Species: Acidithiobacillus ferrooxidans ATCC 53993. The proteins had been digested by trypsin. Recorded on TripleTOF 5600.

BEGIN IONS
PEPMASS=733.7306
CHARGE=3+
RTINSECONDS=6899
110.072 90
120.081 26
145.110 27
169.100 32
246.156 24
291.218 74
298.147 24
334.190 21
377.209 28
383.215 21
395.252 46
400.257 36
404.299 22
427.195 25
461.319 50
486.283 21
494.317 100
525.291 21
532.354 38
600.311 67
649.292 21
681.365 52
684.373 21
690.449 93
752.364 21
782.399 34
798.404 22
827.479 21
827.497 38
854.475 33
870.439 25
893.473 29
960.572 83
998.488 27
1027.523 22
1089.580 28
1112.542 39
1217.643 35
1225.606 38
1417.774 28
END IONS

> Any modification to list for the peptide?
Affirmative: an iTRAQ 4-plex tag on the N-terminus, methylthio (MMTS) blocking on C13 and an iTRAQ 4-plex tag on K17.

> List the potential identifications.
1) (itraq4)-LHVPVHFLNESTC(mmts)AGIK(itraq4) (confidence 0.99)

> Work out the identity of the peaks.
H immonium (110.07) | F immonium (120.08) | tag ion (145.11) | y1 (291.22) | int(HVP) (334.19) | b2 (395.25) | y2 (404.30) | y3 (461.32) | b3 (494.32) | y4 (532.35) | y5 (681.37) | b5 (690.45) | y6 (782.40) | b6 (827.50) | y8 (998.49) | y9 (1112.54) | y10 (1225.61) | b11 (1417.77)

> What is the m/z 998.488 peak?
m/z: 998.488 | Ion: y8 | Description: the last 8 residues (ESTCAGIK), charge 1+

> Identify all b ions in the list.
b2, b3, b5, b6 and b11.